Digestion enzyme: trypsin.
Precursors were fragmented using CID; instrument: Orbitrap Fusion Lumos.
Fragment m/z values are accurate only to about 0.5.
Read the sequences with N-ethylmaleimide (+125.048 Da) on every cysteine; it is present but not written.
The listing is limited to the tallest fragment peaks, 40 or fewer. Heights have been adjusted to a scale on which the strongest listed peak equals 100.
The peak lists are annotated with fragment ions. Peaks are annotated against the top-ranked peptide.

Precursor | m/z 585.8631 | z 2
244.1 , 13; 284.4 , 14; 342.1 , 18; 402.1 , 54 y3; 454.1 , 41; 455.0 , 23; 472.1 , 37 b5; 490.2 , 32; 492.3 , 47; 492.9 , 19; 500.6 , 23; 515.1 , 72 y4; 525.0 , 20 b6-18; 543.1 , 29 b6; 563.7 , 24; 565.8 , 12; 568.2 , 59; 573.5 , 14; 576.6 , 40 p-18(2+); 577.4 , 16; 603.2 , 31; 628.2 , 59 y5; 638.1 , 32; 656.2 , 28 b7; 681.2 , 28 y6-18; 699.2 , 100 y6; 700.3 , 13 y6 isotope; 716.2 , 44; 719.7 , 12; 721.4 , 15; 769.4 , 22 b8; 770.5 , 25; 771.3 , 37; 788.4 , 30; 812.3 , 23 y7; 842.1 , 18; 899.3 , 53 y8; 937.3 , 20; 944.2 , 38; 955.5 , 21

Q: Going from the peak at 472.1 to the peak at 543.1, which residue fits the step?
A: Observed difference: 71.0. Matching residue: alanine (A). Residue mass: 71.0.

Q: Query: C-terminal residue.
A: Arginine, symbol R.

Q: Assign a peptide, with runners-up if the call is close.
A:
- TGISIAIINLR: 0.99

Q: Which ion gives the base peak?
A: Peak m/z 699.2 -> y6: the last 6 residues (AIINLR), charge 1+.